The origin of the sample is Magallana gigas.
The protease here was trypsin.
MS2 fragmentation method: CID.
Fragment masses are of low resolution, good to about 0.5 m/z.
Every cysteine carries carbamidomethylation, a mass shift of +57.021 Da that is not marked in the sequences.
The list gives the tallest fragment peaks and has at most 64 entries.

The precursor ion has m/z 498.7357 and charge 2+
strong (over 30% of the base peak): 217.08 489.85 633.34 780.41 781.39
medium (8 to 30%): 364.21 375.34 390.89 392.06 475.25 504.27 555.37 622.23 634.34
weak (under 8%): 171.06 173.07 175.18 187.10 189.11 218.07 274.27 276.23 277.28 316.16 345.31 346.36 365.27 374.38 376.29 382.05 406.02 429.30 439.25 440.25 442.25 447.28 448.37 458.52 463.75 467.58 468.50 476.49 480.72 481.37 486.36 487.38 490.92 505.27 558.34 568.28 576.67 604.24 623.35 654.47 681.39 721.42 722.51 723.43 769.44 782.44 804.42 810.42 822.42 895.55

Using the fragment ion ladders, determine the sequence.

Precursor m/z = 498.7357, charge = 2+, neutral mass = 995.457 Da.

Reading the y ions from the C-terminus, with water plus a proton (19.018) as the start:
y1 175.18: +156.16 = R
y2 276.23: +101.05 = T
y3 439.25: +163.02 = Y
y4 568.28: +129.03 = E
y5 681.39: +113.11 = L/I
y6 810.42: +129.03 = E
Subtracting the last y ion from MH+: 186.04 = tentatively W, or A + D, or E + G, or S + V, order unknown

In the b series, reading runs from the N-terminus and begins at a proton (1.007):
b(n) 187.10: +186.09 = tentatively W, or A + D, or E + G, or S + V, order unknown
b(n) 316.16: +129.06 = E
b(n) 429.30: +113.14 = L/I
b(n) 558.34: +129.04 = E
b(n) 721.42: +163.08 = Y
b(n) 822.42: +101.00 = T
Final b -> MH+ less water: 156.03 = R

These steps get as far as [186.09]ELEYTR, leaving the gaps open. Mass does not tell L from I, so L stands for either.

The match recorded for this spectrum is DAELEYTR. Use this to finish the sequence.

186.09 Da is DA, whose residues add up to 186.064.
Its calculated mass is 995.456 Da, and the precursor gives 995.457.

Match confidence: very strong
Fragment assignments: 175.18 = y1, 187.10 = b2, 276.23 = y2, 316.16 = b3, 429.30 = b4, 439.25 = y3, 489.85 = precursor-H2O^2+, 558.34 = b5, 568.28 = y4, 681.39 = y5, 721.42 = b6, 722.51 = b6 M+1, 804.42 = b7-H2O, 810.42 = y6, 822.42 = b7